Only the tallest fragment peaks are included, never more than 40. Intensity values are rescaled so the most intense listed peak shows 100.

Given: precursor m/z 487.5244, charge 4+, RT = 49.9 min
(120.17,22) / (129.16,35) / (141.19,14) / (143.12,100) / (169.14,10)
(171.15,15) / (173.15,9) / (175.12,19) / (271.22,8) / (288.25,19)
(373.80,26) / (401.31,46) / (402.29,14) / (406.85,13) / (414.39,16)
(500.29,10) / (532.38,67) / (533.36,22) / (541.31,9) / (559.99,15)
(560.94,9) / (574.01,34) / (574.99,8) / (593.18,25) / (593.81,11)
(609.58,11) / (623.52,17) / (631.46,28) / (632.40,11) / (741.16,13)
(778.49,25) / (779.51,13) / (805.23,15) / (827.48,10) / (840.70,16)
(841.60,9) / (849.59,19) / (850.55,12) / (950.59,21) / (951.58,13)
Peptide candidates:
  GLPAKEDTGKTAFVMLLR - 99%
Formula: C87H147N23O25S; Monoisotopic mass: 1946.0659 Da; Precursor mass error: +1.3 ppm; Share of listed intensity explained: 69%; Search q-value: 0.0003; Protein match: Condensin-2 complex subunit G2 (NCAPG2, Q86XI2); Residues: 155-172; Taxon: Homo sapiens; Neutral mass: 1946.068 Da; Residues whose order the peaks leave open: G1-L2, E6-T8, G9-K10
Fragment ions:
175.12	y1
288.25	y2
401.31	y3
532.38	y4
631.46	y5
778.49	y6
849.59	y7
950.59	y8
741.16	y13^2
805.23	y14^2
840.70	y15^2
593.18	y16^3
171.15	b2
406.85	b8^2
271.22	y2-17
143.12	a2
120.17	F immonium
402.29	y3+i
533.36	y4+i
632.40	y5+i
779.51	y6+i
850.55	y7+i
951.58	y8+i

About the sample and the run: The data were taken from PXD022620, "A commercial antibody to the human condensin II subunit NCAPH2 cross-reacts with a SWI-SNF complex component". The sample analysed here came from Homo sapiens. Sample details: extract: on-bead tryptic digest of immunoprecipitate; method: Orbitrap Fusion. Protease for the digest: trypsin. Fragmented using HCD. Fragments were measured at unit resolution, so match them within 0.5 m/z.